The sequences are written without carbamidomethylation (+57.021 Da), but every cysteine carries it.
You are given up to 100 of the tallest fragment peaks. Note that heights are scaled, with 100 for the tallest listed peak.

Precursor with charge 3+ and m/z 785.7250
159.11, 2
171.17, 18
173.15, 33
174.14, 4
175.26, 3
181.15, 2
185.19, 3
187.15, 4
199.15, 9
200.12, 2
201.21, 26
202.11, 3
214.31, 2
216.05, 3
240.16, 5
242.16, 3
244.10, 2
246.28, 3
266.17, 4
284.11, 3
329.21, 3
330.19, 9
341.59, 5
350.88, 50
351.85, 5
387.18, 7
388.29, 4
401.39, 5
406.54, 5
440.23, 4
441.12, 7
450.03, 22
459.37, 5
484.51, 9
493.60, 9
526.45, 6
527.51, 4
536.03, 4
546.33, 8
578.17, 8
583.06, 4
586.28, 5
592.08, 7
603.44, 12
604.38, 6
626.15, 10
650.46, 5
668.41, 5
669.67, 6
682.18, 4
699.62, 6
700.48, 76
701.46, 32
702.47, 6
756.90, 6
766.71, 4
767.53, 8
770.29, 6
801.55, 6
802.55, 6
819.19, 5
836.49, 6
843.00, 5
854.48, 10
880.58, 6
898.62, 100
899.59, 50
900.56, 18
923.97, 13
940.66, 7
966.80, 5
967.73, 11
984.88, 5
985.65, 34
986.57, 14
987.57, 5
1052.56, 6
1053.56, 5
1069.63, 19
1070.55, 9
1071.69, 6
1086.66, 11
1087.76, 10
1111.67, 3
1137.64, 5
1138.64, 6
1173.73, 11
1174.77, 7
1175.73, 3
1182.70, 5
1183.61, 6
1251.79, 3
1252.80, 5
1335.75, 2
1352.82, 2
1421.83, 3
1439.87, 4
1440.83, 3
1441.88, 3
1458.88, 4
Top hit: SLEGPPSWSQLSTSPTPGSAAAAR (0.99)
Modified residues: none
Formula: C101H159N29O36
Calculated mass: 2354.1503 Da
Error: +1.2 ppm
Cleavages seen: 15 of 23
Source protein: Serine/threonine-protein kinase tousled-like 1 (TLK1, Q9UKI8)
Location: 9-32
Protein's organism: Homo sapiens
Ion assignments: y2 (246.28), y5 (459.37), y6 (546.33), y7 (603.44), y8 (700.48), y8^2 (350.88), y9 (801.55), y10 (898.62), y10^2 (450.03), y11 (985.65), y11^2 (493.60), y12 (1086.66), y13 (1173.73), b2 (201.21), b3 (330.19), b7 (668.41), b8 (854.48), b10 (1069.63), b11 (1182.70), y10-H2O (880.58), b7-H2O (650.46), b8-H2O (836.49), b10-NH3 (1052.56), b13-H2O (1352.82), a2 (173.15), b5 or y11-H2O^2 (484.51), y7 iso1 (604.38), y8 iso1 (701.46), y10 iso1 (899.59), y11 iso1 (986.57), b10-NH3 iso1 (1053.56), b10 iso1 (1070.55), y13 iso1 (1174.77)

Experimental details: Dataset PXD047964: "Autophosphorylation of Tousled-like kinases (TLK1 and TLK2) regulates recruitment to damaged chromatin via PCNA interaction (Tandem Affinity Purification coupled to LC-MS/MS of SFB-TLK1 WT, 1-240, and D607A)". Organism of origin: Homo sapiens. Conditions of this sample: strain: HEK293T; material: cells; treatment: tandem affinity purification with SFB-TLK1 bait; extract: streptavidin and S-protein affinity purified complexes. Enzyme used for proteolysis: trypsin. Source instrument: Orbitrap Fusion Lumos. Fragment masses are of low resolution, good to about 0.5 m/z.